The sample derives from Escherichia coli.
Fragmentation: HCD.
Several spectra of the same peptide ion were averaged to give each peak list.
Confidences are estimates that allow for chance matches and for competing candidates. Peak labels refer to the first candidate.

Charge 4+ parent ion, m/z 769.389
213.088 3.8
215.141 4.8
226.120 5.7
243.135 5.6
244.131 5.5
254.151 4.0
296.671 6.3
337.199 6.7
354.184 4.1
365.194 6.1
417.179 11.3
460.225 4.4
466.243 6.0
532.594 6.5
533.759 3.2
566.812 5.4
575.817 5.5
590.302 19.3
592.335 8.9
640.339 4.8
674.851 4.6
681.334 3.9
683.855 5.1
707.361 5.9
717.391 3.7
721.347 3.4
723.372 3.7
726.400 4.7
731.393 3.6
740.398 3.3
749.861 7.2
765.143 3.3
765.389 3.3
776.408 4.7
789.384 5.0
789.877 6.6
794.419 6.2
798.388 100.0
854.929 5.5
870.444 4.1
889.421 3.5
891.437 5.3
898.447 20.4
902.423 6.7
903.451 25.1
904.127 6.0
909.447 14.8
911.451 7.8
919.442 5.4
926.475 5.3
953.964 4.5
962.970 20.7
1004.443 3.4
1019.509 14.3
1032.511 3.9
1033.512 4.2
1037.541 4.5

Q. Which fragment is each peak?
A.
592.335 → y4
296.671 → y4(2+)
707.361 → y5
354.184 → y5(2+)
919.442 → y7
460.225 → y7(2+)
533.759 → y8(2+)
590.302 → y9(2+)
721.347 → y11(2+)
749.861 → y12(2+)
798.388 → y13(2+)
532.594 → y13(3+)
854.929 → y14(2+)
898.447 → y15(2+)
962.970 → y16(2+)
1019.509 → y17(2+)
870.444 → y23(3+)
904.127 → y24(3+)
365.194 → b4
466.243 → b5
681.334 → b8
794.419 → b9
909.447 → b10
1037.541 → b11
575.817 → b12(2+)
640.339 → b13(2+)
683.855 → b14(2+)
740.398 → b15(2+)
902.423 → y7-NH3
789.384 → y13-H2O(2+)
789.877 → y13-NH3(2+)
953.964 → y16-H2O(2+)
776.408 → b9-H2O
891.437 → b10-H2O
566.812 → b12-H2O(2+)
674.851 → b14-H2O(2+)
731.393 → b15-H2O(2+)
337.199 → a4
765.143 → precursor-NH3(4+)
213.088 → int. PD
215.141 → int. TL
243.135 → int. LE
244.131 → int. DK
417.179 → int. PGFD
765.389 → precursor-NH3(4+) iso1

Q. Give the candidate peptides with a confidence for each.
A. {"GLGHTGGTLDKLESIPGFDIFPDDNRFR": "secure, 99%"}

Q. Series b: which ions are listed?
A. b4, b5, b8, b9, b10, b11, b12, b13, b14 and b15.